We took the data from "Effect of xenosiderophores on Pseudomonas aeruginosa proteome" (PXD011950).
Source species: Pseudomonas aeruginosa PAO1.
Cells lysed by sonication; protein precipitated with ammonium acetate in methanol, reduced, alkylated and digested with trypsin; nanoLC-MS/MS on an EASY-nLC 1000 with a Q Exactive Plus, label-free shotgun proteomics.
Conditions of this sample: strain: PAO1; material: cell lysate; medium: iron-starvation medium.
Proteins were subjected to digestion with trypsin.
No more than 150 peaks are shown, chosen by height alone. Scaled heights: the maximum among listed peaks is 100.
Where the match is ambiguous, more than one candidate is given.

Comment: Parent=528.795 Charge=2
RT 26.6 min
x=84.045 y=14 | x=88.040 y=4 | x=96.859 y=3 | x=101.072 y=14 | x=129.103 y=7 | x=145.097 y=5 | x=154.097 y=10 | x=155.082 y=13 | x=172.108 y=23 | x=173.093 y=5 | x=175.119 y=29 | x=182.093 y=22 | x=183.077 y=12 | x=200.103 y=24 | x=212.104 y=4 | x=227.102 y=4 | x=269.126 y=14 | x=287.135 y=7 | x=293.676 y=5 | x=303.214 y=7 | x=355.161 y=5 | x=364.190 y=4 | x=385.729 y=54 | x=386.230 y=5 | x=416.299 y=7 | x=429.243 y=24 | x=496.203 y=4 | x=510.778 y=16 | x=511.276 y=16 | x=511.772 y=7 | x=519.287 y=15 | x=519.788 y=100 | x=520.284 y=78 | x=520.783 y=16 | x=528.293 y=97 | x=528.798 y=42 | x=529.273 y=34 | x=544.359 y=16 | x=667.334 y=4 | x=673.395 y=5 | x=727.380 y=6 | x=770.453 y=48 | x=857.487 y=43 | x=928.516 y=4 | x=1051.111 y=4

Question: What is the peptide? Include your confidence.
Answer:
* QASPEQIKR [very strong, 99%]

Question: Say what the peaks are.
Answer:
imm(E-18) 84.045
a1 101.072
a2 172.108
y1 175.119
b2-18 182.093
b2-17 183.077
b2 200.103
int PE 227.102
b3-18 269.126
b3 287.135
y2 303.214
int PEQ 355.161
y6^2+ 385.729
y6^2+ iso1 386.230
y3 416.299
y7^2+ 429.243
b5-17 496.203
parent-18^2+ 519.788
y4 544.359
y5 673.395
y6 770.453
y7 857.487
y8 928.516